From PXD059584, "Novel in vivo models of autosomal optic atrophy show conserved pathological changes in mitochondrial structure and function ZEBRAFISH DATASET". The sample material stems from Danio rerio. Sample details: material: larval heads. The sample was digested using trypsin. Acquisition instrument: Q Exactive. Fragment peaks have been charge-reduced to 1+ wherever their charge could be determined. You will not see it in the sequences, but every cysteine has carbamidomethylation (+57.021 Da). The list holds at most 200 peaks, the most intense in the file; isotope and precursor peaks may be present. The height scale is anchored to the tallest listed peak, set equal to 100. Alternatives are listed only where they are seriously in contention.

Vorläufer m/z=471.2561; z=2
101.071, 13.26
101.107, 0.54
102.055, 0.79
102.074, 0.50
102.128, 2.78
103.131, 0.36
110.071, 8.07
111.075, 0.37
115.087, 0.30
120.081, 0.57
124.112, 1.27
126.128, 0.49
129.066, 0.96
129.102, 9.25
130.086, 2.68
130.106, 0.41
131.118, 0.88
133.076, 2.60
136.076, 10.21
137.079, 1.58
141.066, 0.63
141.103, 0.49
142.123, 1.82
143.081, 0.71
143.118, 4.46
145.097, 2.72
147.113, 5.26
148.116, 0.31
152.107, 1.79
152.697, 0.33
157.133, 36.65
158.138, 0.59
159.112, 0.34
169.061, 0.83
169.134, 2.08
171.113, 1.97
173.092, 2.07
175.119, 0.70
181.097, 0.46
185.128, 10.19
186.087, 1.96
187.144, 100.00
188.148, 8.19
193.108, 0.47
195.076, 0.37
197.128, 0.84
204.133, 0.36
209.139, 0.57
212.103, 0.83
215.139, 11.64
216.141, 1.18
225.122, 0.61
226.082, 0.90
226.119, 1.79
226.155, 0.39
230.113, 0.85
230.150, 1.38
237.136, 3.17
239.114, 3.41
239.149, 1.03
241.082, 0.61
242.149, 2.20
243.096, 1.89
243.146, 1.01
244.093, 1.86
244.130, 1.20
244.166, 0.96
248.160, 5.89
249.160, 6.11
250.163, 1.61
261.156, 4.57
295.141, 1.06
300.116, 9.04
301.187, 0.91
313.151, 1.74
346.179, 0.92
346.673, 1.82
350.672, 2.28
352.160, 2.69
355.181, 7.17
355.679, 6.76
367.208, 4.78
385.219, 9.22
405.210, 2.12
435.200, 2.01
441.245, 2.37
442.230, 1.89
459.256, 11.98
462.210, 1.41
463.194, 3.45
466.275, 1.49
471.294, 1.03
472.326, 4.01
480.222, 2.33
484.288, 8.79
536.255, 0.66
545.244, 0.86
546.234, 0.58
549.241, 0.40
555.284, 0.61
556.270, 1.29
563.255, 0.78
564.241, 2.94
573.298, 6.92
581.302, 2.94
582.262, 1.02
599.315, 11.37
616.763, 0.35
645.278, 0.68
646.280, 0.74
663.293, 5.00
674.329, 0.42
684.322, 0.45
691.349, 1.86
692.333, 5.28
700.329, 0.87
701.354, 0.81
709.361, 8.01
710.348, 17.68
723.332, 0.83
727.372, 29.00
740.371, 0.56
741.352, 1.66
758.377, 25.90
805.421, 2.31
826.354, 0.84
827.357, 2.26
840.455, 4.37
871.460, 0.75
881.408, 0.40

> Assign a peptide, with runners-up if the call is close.
TLQDVHTK
How sure: 0.99

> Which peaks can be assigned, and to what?
187.144 is a2, 727.372 is y6, 710.348 is y6-NH3, 101.071 is imm(Q), 215.139 is b2, 599.315 is y5, 129.102 is y1-H2O, 385.219 is y3, 484.288 is y4, 188.148 is a2 isotope, 110.071 is imm(H), 709.361 is y6-H2O, 355.181 is y6-H2O++, 248.160 is y2, 147.113 is y1, 367.208 is y3-H2O, 840.455 is y7, 239.114 is HT internal, 237.136 is VH internal, 581.302 is y5-H2O, 352.160 is DVH internal, 130.086 is y1-NH3, 480.222 is QDVH internal, 242.149 is LQ internal, 244.093 is QD internal, 466.275 is y4-H2O, 230.150 is y2-H2O, 216.141 is b2 isotope, 197.128 is b2-H2O, 209.139 is VH-CO internal, 101.107 is imm(K), 102.074 is imm(Q) isotope, 130.106 is y1-H2O isotope, 111.075 is imm(H) isotope, 148.116 is y1 isotope

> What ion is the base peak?
That peak, m/z 187.144, is a2: the first 2 residues (TL), charge 1+, minus CO.